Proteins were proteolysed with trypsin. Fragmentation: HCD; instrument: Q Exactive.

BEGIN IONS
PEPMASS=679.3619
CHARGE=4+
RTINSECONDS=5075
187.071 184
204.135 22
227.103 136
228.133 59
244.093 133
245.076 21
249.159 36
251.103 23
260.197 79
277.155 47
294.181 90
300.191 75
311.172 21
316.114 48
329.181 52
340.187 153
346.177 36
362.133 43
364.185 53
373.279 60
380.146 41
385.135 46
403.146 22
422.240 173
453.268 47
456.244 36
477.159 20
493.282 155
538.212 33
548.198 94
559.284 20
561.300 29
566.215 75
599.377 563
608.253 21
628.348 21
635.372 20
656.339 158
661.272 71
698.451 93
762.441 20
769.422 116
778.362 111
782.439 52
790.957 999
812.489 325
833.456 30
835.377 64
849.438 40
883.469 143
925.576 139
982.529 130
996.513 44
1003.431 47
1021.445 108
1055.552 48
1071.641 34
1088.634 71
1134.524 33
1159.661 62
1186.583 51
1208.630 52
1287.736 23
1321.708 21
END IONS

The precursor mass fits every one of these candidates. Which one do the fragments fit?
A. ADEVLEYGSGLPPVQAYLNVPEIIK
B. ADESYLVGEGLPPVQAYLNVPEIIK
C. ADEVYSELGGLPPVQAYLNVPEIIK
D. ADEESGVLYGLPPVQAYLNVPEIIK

Choose B, ADESYLVGEGLPPVQAYLNVPEIIK. The counts of b and y ions that match are 15 for A, 19 for B, 15 for C and 15 for D.

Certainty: 0.99
Interpreted peaks: 187.071 [b2]; 227.103 [int. PE]; 228.133 [int. VQ]; 244.093 [int. GEG]; 245.076 [int. DE]; 249.159 [int. YL-CO]; 251.103 [int. SY]; 260.197 [y2]; 277.155 [int. YL]; 294.181 [int. PPV]; 300.191 [y5++]; 311.172 [int. NVP]; 316.114 [b3]; 340.187 [int. PEI]; 346.177 [int. SYL-H2O]; 362.133 [int. ESY-H2O]; 364.185 [int. SYL]; 373.279 [y3]; 380.146 [int. ESY]; 385.135 [b4-H2O]; 403.146 [b4]; 422.240 [int. PPVQ]; 453.268 [int. PEII]; 538.212 [a5]; 548.198 [b5-H2O]; 559.284 [int. PVQAY]; 566.215 [b5]; 599.377 [y5]; 635.372 [y11-H2O++]; 656.339 [int. PPVQAY]; 661.272 [b6-H2O]; 698.451 [y6]; 778.362 [b7]; 782.439 [y14-NH3++]; 790.957 [y14++]; 812.489 [y7]; 835.377 [b8]; 925.576 [y8]; 1003.431 [b10-H2O]; 1021.445 [b10]; 1088.634 [y9]; 1134.524 [b11]; 1159.661 [y10]; 1287.736 [y11]